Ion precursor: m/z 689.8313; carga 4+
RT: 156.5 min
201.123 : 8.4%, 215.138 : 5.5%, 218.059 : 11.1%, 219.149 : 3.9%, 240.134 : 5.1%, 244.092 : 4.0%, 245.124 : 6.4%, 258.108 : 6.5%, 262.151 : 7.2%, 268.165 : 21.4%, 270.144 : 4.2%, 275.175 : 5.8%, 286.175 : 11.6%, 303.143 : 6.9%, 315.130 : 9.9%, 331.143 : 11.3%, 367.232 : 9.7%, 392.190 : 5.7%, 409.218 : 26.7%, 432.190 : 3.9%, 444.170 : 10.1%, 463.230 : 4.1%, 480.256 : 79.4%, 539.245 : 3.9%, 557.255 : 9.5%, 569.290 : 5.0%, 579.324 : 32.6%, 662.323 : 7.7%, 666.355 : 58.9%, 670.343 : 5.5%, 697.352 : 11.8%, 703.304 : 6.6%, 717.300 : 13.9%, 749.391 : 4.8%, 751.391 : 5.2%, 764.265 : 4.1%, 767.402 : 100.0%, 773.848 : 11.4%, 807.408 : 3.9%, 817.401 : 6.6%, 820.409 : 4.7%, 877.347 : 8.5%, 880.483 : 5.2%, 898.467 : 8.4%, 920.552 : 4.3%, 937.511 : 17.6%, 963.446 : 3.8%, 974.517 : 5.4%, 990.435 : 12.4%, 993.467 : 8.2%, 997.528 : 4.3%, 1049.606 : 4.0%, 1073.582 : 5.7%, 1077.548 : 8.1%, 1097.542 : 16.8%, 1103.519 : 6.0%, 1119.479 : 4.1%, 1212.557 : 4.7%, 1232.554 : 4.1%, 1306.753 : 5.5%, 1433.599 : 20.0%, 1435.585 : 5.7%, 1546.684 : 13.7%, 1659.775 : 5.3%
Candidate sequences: {"ADQELLM(ox)YSHDNIIC(cam)GITSVAFSR": "high"}
Modifications: oxidation on M7 and carbamidomethylation on C15; Bond coverage: 15 of 23; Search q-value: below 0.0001; Protein match: Guanine nucleotide-binding protein G(I)/G(S)/G(T) subunit beta-2 (Gnb2, P62880); Protein positions: 257-280; Organism: Mus musculus; Order not shown by the fragments: A1-Q3, M7-N12, S23-R24
Ions assigned:
767.402  y7
480.256  y4
666.355  y6
579.324  y5
409.218  y3
1433.599  b12
937.511  y9
1097.542  y10
717.300  b12++
1546.684  b13
773.848  b13++
331.143  IC(cam)G internal
218.059  C(cam)G internal
444.170  b4
315.130  b3
557.255  b5
262.151  y2
258.108  QE internal
245.124  y2-NH3
392.190  y3-NH3
670.343  b6
215.138  IT internal
1659.775  b14
880.483  y8
749.391  y7-H2O
463.230  y4-NH3
244.092  DQ internal
432.190  C(cam)GIT internal
539.245  b5-H2O

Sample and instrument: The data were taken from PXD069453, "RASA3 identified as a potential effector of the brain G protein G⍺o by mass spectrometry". The material is from Mus musculus. Conditions of this sample: material: whole brain lysate immunoprecipitate; treatment: anti-Gαo IP, GDP; dose: 100 µM nucleotide; extract: gel plug in-gel tryptic digest. The enzyme used for digestion was trypsin. Instrument = Q Exactive Plus.